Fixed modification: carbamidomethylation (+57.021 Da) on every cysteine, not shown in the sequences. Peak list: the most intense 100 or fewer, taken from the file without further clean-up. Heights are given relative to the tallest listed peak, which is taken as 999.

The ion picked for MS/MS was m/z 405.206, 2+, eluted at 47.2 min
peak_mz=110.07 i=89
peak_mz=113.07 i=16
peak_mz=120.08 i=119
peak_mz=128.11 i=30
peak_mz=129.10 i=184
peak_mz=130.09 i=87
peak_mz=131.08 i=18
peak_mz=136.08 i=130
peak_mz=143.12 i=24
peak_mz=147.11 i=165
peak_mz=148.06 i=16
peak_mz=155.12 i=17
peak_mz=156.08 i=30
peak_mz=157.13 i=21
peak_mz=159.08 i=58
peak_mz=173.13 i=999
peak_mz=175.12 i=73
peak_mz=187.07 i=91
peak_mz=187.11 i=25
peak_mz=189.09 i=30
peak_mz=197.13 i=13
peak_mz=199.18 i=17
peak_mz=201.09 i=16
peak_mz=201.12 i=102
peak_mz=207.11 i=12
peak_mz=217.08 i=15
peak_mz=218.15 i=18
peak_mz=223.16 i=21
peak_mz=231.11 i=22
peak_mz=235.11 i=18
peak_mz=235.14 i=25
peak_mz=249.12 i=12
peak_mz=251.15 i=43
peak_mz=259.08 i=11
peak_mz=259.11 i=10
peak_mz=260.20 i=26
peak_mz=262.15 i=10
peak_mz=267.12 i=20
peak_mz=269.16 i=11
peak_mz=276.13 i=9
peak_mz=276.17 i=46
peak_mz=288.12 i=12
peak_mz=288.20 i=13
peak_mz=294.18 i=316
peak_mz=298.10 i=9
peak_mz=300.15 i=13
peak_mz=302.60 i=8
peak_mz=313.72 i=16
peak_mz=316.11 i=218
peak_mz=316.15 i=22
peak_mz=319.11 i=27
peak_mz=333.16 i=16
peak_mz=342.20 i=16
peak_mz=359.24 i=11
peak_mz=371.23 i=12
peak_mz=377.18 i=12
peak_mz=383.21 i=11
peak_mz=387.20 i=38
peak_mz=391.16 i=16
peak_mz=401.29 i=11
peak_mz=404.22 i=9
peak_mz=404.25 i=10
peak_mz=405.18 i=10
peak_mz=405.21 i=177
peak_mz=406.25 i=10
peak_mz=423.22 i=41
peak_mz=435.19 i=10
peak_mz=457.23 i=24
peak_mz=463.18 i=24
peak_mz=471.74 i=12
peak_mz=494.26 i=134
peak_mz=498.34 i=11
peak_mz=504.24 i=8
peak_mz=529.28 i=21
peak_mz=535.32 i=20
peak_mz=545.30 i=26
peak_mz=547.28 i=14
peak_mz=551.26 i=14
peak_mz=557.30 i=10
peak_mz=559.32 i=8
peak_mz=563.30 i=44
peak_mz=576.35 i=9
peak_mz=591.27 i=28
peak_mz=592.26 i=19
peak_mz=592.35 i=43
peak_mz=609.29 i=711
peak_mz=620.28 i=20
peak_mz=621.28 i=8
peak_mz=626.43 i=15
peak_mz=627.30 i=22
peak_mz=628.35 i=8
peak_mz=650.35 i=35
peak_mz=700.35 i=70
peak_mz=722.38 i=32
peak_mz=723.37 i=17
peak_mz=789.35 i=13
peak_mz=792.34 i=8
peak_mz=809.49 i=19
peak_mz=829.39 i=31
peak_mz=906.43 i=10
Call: SLDAEFK (firm, 99%)
Modified residues: none; Molecular formula: C36H56N8O13; Theoretical neutral mass: 808.3967 Da; Explained intensity: 69%; Bond coverage: 6 of 6; Observed mass: 808.397 Da
Ion assignments:
- 147.11: y1
- 294.18: y2
- 423.22: y3
- 494.26: y4
- 609.29: y5
- 722.38: y6
- 201.12: b2
- 316.15: b3
- 129.10: y1-H2O
- 130.09: y1-NH3
- 276.17: y2-H2O
- 405.21: y3-H2O
- 591.27: y5-H2O
- 592.26: y5-NH3
- 173.13: a2
- 159.08: int(DA-CO)
- 187.07: int(DA)
- 201.09: int(AE)
- 298.10: int(DAE-H2O)
- 300.15: int(LDA)
- 316.11: int(DAE)
- 463.18: int(DAEF)
- 120.08: immonium F

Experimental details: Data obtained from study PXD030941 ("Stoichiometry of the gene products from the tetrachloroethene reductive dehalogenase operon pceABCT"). Cell-free extracts and soluble and membrane fractions from cultures grown on H2 with tetrachloroethene were analysed by discovery shotgun proteomics. These runs guided peptide selection for a targeted, heavy-peptide quantification. Protein digestion was performed with trypsin. Mass spectrometer: Orbitrap Exploris 480.